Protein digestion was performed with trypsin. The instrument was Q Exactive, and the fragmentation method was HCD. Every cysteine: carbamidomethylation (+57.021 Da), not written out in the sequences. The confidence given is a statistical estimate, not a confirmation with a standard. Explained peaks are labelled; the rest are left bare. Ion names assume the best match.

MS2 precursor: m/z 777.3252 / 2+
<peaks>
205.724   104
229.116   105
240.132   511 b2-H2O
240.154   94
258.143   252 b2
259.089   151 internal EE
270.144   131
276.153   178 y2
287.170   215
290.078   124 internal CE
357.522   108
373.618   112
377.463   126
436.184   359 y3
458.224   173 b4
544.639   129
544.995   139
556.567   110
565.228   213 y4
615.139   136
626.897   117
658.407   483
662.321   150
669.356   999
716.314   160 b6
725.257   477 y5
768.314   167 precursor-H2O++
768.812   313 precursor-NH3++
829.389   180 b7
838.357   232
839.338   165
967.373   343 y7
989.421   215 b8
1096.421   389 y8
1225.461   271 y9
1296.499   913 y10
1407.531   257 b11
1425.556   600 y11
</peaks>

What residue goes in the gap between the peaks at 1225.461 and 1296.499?
Measured gap 71.038 versus residue mass 71.037: a match to alanine (A).

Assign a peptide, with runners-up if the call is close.
KEAEEELCECEK (0.99)

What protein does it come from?
Uncharacterized protein aq_1072 (aq_1072, O67167), residues 80 to 91.